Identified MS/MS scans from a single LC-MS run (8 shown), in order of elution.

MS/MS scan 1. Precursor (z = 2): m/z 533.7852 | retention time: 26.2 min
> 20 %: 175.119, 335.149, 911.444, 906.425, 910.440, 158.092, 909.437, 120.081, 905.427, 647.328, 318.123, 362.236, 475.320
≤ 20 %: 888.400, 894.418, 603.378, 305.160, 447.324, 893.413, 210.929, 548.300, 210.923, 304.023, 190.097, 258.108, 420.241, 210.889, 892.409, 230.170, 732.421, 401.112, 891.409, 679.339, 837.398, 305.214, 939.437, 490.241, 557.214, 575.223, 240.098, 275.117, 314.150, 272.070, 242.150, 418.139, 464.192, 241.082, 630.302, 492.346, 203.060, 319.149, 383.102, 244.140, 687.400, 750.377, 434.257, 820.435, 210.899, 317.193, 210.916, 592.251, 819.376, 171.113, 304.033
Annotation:
  175.119 y1
  317.193 y3
  647.328 y6
  420.241 b1
  548.300 b2
  679.339 b3
  750.377 b4
  158.092 y1-NH3
  630.302 y6-NH3
  305.214 cleaved tag
Possible sequences: {"[TMTpro]-DQMAAAR": 0.95}
Calculated mass: 1065.5562 Da; Species: Rattus norvegicus; Residues whose order the peaks leave open: none

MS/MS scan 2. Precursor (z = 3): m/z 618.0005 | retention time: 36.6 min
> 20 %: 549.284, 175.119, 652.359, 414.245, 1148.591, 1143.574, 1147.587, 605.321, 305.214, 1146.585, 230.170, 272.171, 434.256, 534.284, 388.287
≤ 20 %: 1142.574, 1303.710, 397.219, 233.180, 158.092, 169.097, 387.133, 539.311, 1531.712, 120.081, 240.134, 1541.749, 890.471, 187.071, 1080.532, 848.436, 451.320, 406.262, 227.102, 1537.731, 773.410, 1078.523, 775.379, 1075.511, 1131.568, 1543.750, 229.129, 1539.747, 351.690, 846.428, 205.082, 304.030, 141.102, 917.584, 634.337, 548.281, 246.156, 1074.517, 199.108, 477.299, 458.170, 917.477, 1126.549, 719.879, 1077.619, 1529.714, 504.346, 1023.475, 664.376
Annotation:
  175.119 y1
  246.156 y2
  414.245 y4
  917.584 y6
  1077.619 y7
  539.311 y7++
  1303.710 y9
  652.359 y9++
  434.256 b1
  549.284 b2
  775.379 b4
  719.879 b7++
  158.092 y1-NH3
  229.129 y2-NH3
  397.219 y4-NH3
  406.262 a1
  240.134 int PAA
  387.133 int PEC[Carbamidomethyl]
  458.170 int PEC[Carbamidomethyl]A
  664.376 int C[Carbamidomethyl]AK[TMTpro]
  890.471 int PEC[Carbamidomethyl]AK[TMTpro]
  305.214 cleaved tag
Possible sequences: {"[TMTpro]-EDPEC[Carbamidomethyl]AK[TMTpro]PAAR": 0.99}
Calculated mass: 1850.9806 Da; Species: Rattus norvegicus; Residues whose order the peaks leave open: P3-E4, A6-K7, P8-A9

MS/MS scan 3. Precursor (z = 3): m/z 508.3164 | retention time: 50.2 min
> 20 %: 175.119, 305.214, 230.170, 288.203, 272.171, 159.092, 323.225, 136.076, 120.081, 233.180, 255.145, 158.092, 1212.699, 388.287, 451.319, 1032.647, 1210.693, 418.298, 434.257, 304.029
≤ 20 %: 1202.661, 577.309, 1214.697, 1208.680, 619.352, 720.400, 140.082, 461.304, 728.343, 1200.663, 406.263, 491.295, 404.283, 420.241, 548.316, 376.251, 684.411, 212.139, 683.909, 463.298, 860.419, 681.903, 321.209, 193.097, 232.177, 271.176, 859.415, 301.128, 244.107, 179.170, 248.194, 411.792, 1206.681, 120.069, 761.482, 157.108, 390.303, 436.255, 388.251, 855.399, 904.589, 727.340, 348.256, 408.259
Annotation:
  175.119 y1
  272.171 y2
  904.589 y5
  1032.647 y7
  491.295 b1
  548.316 b2
  619.352 b3
  720.400 b4
  157.108 y1-H2O
  158.092 y1-NH3
  255.145 y2-NH3
  463.298 a1
  159.092 immonium W
  305.214 cleaved tag
Possible sequences: {"[TMTpro]-WGATVK[TMTpro]PR": 0.99}
Calculated mass: 1521.9277 Da; Residues whose order the peaks leave open: V5-K6

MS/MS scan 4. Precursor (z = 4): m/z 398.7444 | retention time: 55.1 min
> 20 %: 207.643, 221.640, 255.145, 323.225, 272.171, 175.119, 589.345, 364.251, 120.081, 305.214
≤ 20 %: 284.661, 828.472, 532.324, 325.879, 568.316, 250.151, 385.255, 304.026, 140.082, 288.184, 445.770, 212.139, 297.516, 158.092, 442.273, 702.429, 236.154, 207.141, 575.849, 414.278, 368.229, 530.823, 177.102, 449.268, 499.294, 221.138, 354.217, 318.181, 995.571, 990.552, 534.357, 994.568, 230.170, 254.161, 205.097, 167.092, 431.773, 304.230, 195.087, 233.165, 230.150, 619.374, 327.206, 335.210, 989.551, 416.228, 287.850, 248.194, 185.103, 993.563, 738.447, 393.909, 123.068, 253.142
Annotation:
  175.119 y1
  272.171 y2
  532.324 y4
  575.849 y7++
  442.273 b1
  221.640 b1++
  530.823 b4++
  354.217 b4+++
  158.092 y1-NH3
  254.161 y2-H2O
  255.145 y2-NH3
  414.278 a1
  619.374 int DAK[TMTpro]
  120.081 immonium F
  305.214 cleaved tag
Possible sequences: {"[TMTpro]-HDAK[TMTpro]LFPR": 0.90}
Calculated mass: 1590.9491 Da; Species: Rattus norvegicus; Residues whose order the peaks leave open: D2-K4, L5-F6

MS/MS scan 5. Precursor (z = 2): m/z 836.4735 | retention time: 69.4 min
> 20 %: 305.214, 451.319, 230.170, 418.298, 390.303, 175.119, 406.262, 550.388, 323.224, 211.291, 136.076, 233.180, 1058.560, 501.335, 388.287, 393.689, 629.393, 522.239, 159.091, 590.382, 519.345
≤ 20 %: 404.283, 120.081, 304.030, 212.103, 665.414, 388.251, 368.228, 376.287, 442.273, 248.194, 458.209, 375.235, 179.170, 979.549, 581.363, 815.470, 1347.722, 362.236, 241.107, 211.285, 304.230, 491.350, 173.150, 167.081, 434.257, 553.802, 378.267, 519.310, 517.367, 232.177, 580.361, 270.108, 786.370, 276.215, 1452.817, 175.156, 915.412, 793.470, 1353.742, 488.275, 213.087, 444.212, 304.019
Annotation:
  451.319 y1
  550.388 y2
  665.414 y3
  793.470 y4
  979.549 y5
  418.298 b1
  501.335 b2-CH4SO
  629.393 b3-CH4SO
  815.470 b4-CH4SO
  1058.560 b6-CH4SO
  390.303 a1
  159.091 immonium W
  305.214 cleaved tag
Possible sequences: {"[TMTpro]-IM[Oxidation]QWQDVK[TMTpro]": 0.99}
Calculated mass: 1670.9311 Da; Residues whose order the peaks leave open: M2-Q3

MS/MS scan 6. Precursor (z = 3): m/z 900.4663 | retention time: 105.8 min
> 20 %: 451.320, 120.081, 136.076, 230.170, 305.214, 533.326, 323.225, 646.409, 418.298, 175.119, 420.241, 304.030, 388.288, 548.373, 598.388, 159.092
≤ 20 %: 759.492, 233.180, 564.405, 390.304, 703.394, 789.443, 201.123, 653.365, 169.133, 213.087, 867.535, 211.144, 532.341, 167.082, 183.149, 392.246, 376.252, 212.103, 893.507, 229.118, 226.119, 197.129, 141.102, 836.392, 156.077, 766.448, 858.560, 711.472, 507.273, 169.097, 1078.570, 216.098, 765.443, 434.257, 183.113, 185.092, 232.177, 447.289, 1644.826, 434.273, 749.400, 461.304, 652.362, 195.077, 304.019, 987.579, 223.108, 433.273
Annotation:
  451.320 y1
  867.535 y4
  434.273 y4++
  420.241 b1
  507.273 b2
  703.394 b4
  1078.570 b7
  392.246 a1
  120.081 immonium F
  136.076 immonium Y
  305.214 cleaved tag
Possible sequences: {"[TMTpro]-DSPVLFDFFEDSEPYRK[TMTpro]": 0.90}
Calculated mass: 2698.3776 Da; Residues whose order the peaks leave open: P3-V4, L5-D7, F8-E13, P14-R16

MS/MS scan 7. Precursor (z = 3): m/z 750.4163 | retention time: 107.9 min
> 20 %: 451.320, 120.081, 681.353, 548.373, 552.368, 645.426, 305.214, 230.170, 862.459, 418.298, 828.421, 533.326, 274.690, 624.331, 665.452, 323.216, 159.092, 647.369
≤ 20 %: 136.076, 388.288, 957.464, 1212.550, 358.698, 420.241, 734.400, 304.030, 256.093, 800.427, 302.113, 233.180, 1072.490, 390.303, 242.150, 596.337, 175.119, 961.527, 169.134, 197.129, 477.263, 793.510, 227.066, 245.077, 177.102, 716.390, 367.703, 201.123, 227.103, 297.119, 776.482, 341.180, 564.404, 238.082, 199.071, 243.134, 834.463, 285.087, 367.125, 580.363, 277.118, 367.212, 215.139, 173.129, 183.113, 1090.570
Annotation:
  451.320 y1
  552.368 y2
  665.452 y3
  793.510 y4
  420.241 b1
  477.263 b2
  624.331 b3
  681.353 b4
  828.421 b5
  957.464 b6
  1072.490 b7
  776.482 y4-NH3
  1212.550 b9-H2O
  596.337 a3
  800.427 a5
  197.129 int TL-H2O
  215.139 int TL
  227.066 int ED-H2O
  242.150 int LQ
  245.077 int ED
  277.118 int FE
  120.081 immonium F
  305.214 cleaved tag
Possible sequences: {"[TMTpro]-DGFGFEDGTLLQLTK[TMTpro]": 0.99}
Calculated mass: 2248.2236 Da; Species: Rattus norvegicus; Residues whose order the peaks leave open: G8-L11

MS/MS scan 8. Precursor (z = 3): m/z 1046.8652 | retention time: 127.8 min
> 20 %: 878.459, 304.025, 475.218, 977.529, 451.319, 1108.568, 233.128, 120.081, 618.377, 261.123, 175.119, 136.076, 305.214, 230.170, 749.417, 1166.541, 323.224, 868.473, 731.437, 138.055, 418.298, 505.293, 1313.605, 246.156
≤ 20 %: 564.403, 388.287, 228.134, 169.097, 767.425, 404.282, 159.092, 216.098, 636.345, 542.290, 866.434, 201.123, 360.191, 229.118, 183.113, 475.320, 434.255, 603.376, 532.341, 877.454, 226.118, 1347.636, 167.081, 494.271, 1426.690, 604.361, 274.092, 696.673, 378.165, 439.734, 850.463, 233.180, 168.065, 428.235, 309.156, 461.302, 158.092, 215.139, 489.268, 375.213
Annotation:
  175.119 y1
  246.156 y2
  494.271 y4
  636.345 y6
  866.434 y8
  1166.541 y11
  1313.605 y12
  1426.690 y13
  434.255 b1
  505.293 b2
  618.377 b3
  749.417 b4
  878.459 b5
  977.529 b6
  158.092 y1-NH3
  375.213 y3-H2O
  850.463 a5
  360.191 int PYV
  378.165 int YVD
  475.218 int PYVD
  489.268 int DILF
  120.081 immonium F
  136.076 immonium Y
  305.214 cleaved tag
Possible sequences: {"[TMTpro]-EALMEVM[Oxidation]PYVDILFGNETEAATFAR via the M+1 peak": 0.90}
Calculated mass: 3136.5422 Da; Residues whose order the peaks leave open: M7-I12, G15-E17, T18-E19, T22-F23

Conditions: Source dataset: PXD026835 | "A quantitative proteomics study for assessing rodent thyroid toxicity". The sample comes from Rattus norvegicus. Conditions of this sample: strain: Wistar (RjHan:WI), male; material: liver; fraction: 2. Proteolytic enzyme: trypsin. The measurements used Q Exactive HF as the mass spectrometer and HCD for fragmentation.